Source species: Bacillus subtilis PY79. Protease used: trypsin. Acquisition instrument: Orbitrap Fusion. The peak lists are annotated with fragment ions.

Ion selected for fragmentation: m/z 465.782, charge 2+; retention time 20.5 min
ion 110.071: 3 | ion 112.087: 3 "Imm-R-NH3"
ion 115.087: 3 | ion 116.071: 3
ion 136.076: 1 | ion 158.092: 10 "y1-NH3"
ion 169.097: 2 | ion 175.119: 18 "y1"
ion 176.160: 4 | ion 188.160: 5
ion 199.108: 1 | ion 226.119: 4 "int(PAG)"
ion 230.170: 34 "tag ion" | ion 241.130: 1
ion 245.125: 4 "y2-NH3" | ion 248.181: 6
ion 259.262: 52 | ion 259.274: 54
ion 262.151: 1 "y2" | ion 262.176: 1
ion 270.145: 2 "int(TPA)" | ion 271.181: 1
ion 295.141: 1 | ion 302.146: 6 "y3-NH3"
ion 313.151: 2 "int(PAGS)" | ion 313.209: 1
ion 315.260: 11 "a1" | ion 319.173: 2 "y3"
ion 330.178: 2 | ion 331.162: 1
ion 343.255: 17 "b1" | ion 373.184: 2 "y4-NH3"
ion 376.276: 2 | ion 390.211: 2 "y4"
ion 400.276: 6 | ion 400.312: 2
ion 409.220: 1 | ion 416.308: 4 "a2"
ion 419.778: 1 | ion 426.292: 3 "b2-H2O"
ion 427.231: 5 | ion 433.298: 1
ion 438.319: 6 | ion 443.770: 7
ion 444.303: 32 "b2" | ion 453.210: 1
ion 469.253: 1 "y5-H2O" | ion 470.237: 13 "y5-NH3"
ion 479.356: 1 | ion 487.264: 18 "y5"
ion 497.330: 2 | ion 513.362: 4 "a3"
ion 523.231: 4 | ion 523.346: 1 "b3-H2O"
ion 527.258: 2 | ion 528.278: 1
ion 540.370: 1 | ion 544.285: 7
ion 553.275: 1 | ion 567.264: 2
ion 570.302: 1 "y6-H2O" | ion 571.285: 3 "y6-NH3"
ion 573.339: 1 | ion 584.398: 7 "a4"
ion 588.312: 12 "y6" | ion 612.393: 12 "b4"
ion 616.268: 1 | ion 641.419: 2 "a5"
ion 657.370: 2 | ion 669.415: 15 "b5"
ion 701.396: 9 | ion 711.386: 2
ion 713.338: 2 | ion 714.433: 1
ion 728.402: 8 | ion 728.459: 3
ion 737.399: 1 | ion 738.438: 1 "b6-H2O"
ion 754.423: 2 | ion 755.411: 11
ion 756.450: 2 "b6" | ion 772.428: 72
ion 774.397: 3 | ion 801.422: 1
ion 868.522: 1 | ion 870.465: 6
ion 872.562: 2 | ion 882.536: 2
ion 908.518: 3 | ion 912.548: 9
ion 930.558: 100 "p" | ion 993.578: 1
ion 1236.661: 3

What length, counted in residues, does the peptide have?
It contains 7 residues.

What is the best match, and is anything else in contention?
(+229.16)-LTPAGSR (99%)